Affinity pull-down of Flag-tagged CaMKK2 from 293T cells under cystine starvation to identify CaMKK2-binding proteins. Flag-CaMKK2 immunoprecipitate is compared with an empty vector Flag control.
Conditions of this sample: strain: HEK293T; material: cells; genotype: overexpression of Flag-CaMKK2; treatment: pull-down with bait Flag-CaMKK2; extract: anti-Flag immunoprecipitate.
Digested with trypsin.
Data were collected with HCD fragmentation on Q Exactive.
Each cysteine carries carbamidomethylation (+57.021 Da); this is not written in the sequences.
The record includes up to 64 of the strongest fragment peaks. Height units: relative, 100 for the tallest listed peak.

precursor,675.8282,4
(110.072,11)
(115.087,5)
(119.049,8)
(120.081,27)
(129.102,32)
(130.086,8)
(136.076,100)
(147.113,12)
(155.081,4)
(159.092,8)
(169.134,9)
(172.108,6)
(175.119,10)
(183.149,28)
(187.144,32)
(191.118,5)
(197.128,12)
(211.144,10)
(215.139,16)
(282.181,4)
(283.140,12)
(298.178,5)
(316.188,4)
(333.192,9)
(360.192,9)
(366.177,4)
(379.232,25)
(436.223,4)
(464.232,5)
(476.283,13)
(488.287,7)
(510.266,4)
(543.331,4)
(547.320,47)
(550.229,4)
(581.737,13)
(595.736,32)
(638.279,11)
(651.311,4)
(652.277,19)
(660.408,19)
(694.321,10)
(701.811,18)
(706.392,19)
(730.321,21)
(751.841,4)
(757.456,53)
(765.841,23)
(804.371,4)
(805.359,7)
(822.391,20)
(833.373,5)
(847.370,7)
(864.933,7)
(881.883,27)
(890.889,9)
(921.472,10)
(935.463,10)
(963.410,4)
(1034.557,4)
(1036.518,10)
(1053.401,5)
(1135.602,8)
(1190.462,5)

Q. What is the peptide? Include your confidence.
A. DRDSYQQCHIVGAYSYPIATLSR (firm)

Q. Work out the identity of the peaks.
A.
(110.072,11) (H immonium)
(115.087,5) (?)
(119.049,8) (?)
(120.081,27) (?)
(129.102,32) (?)
(130.086,8) (?)
(136.076,100) (Y immonium)
(147.113,12) (?)
(155.081,4) (?)
(159.092,8) (?)
(169.134,9) (?)
(172.108,6) (?)
(175.119,10) (y1)
(183.149,28) (int PI-CO)
(187.144,32) (int TL-CO)
(191.118,5) (?)
(197.128,12) (int TL-H2O)
(211.144,10) (int PI)
(215.139,16) (int TL)
(282.181,4) (int PIA)
(283.140,12) (?)
(298.178,5) (?)
(316.188,4) (?)
(333.192,9) (?)
(360.192,9) (?)
(366.177,4) (?)
(379.232,25) (y7^2)
(436.223,4) (?)
(464.232,5) (?)
(476.283,13) (y4)
(488.287,7) (?)
(510.266,4) (?)
(543.331,4) (?)
(547.320,47) (y5)
(550.229,4) (?)
(581.737,13) (?)
(595.736,32) (b9^2)
(638.279,11) (?)
(651.311,4) (?)
(652.277,19) (b10^2)
(660.408,19) (y6)
(694.321,10) (?)
(701.811,18) (b11^2)
(706.392,19) (?)
(730.321,21) (b12^2)
(751.841,4) (?)
(757.456,53) (y7)
(765.841,23) (b13^2)
(804.371,4) (?)
(805.359,7) (?)
(822.391,20) (?)
(833.373,5) (?)
(847.370,7) (b14^2)
(864.933,7) (?)
(881.883,27) (b15-H2O^2)
(890.889,9) (b15^2)
(921.472,10) (?)
(935.463,10) (?)
(963.410,4) (b16-H2O^2)
(1034.557,4) (?)
(1036.518,10) (?)
(1053.401,5) (b8)
(1135.602,8) (?)
(1190.462,5) (b9)

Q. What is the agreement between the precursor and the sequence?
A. Calculated m/z: 675.8263; error: +2.8 ppm.

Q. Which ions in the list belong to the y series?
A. y1, y4, y5, y6 and y7.